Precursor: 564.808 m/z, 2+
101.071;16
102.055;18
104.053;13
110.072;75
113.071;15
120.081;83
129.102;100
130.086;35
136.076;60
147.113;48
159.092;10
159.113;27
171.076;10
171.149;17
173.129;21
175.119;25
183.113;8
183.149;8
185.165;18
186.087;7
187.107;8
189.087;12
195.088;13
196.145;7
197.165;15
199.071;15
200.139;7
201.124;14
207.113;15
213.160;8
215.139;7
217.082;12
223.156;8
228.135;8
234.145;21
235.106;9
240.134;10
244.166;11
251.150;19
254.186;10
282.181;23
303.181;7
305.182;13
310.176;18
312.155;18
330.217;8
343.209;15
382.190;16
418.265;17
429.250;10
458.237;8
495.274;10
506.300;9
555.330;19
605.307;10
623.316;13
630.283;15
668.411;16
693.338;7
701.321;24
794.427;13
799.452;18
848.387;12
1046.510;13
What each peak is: 147.11: y1 +K, 234.15: y2 +S, 305.18: y3 +A, 418.27: y4 +I, 555.33: y5 +H, 668.41: y6 +L, 799.45: y7 +M, 217.08: b2 +ES, 129.10: y1-H2O, 130.09: y1-NH3, 199.07: b2-H2O, 312.16: b3-H2O, 693.34: b6-H2O, 102.06: a1, 189.09: a2, 382.19: internal MLH, 495.27: internal IMLH, 104.05: imm(M), 110.07: imm(H)
Best candidate: ESIMLHIASK
Confidence: 99%
Modified residues: none
Chemical formula: C49H85N13O15S
Theoretical neutral mass: 1127.6009 Da
Intensity explained: 41%
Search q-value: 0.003
Species: Drosophila melanogaster
Precursor neutral mass: 1127.601 Da
Order not shown by the fragments: E1-S2

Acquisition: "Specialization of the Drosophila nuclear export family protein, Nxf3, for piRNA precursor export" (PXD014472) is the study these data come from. In terms of species, the sample is from Drosophila melanogaster. Recorded for this sample: strain: w1118; material: ovary; genotype: wild type (control); time: 3-5 days old; treatment: Nxf3 immunoprecipitation; extract: anti-Nxf3 immunoprecipitate, on-bead trypsin digest. Protein cleavage by trypsin. How were the spectra acquired? On Q Exactive HF, using HCD.